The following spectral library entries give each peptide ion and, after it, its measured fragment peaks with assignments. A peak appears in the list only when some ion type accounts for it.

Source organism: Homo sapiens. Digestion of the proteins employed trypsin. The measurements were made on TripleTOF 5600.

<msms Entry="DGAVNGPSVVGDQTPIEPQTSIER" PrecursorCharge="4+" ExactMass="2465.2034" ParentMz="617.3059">
<mz>173.056 175.117 183.150 211.145 226.121 244.093 340.187 343.168 415.724 457.201 504.281 585.312 605.323 680.309 716.367 733.394 779.382 797.366 830.442 941.454 959.471 1169.613</mz>
<int>13 8 13 15 10 43 20 8 14 10 15 14 66 9 8 13 8 8 100 12 22 40</int>
<ann>"b2" "y1" "PI-CO internal" "PI internal" "PQ internal" "b3" "PIE internal" "b4" "y7²⁺" "b5" "y4" "y10²⁺" "y5" "b8-H2O" "y6-NH3" "y6" "b9-H2O" "b9" "y7" "y8-H2O" "y8" "y10"</ann>
</msms>
Estimated probability: 99%

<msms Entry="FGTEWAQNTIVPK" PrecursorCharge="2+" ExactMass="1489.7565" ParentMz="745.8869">
<mz>120.078 147.113 205.095 244.161 288.138 306.148 435.181 603.261 802.342 870.503 1017.454 1056.575</mz>
<int>19 19 21 100 31 26 15 17 16 31 17 43</int>
<ann>"Imm-F" "y1" "b2" "y2" "b3-H2O" "b3" "b4" "b5-H2O" "b7-H2O" "y8" "b9-H2O" "y9"</ann>
</msms>
Estimated probability: 99%